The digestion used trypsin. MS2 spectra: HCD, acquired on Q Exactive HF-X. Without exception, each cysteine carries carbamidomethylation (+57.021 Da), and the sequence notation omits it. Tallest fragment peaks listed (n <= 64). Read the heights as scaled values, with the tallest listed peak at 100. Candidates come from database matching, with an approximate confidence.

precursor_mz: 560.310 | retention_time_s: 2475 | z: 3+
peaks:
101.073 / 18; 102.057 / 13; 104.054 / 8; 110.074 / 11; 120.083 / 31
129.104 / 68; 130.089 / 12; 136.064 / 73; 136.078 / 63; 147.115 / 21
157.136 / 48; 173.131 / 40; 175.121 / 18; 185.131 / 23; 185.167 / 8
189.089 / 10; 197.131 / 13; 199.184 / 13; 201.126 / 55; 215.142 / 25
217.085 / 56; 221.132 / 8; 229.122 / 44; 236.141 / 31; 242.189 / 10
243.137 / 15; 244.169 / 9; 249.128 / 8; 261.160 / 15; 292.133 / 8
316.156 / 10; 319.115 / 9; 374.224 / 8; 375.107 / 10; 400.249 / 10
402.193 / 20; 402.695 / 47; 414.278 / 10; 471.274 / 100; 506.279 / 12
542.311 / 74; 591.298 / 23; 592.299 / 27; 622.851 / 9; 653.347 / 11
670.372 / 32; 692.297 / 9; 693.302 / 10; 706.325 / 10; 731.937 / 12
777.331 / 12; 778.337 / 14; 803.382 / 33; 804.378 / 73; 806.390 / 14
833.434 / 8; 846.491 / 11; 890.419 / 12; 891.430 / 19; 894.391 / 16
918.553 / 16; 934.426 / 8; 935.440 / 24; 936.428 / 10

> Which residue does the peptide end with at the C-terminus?
It is arginine (R).

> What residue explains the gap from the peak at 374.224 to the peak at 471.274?
The gap amounts to 97.050; the matching residue is proline (P) at residue mass 97.053.

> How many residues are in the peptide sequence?
A total of 14 residues.

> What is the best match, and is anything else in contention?
#1 IKTFIENYQAPQAR (confidence 99%)

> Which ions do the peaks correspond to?
101.073 immonium Q, 102.057 immonium E, 120.083 immonium F, 136.078 immonium Y, 175.121 y1, 236.141 y4++, 242.189 b2, 374.224 y3, 471.274 y4, 542.311 y5, 653.347 b11++, 670.372 y6, 833.434 y7, 846.491 b7

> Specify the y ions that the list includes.
y1, y3, y4, y5, y6 and y7.

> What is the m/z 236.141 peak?
The ion at m/z 236.141 is y4++, corresponding to the last 4 residues (PQAR), charge 2+.

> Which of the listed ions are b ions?
b2, b7 and b11.